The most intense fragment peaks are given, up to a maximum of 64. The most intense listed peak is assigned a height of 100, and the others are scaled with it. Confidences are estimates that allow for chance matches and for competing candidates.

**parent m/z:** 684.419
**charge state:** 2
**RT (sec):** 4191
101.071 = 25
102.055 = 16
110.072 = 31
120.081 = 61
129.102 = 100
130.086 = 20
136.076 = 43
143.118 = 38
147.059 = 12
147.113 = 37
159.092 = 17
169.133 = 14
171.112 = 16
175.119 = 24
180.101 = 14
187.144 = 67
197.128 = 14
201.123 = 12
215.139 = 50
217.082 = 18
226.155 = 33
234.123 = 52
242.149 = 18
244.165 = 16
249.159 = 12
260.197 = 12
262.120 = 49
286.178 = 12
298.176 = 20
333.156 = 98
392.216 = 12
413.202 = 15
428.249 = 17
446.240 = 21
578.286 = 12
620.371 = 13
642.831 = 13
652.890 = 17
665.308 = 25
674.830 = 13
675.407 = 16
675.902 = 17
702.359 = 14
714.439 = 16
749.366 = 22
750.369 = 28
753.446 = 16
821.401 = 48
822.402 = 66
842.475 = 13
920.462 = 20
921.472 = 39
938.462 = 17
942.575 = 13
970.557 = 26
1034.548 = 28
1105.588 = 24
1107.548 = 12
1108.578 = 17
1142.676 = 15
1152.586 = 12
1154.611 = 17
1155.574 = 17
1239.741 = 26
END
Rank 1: KPTVDLVINQLK
Chance of being right: 90%
Modified residues: none; Formula: C62H110N16O18; Calculated mass: 1366.8184 Da; Protein: Sacsin (SACS, Q9NZJ4); Residues: 2287-2298; Protein's organism: Homo sapiens
Fragment ions: y1 at 147.113, y2 at 260.197, y6 at 714.439, y8 at 942.575, y10 at 1142.676, y11 at 1239.741, y11 2+ at 620.371, b2 at 226.155, b7 at 753.446, y1-H2O at 129.102, y1-NH3 at 130.086, precursor-H2O 2+ at 675.407, precursor-NH3 2+ at 675.902, Imm-Q at 101.071

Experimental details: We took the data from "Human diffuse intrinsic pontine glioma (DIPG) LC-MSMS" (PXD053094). The specimen is from Homo sapiens. Enzymatic digestion was performed using trypsin. The spectra come from Q Exactive HF, and fragmentation was by HCD.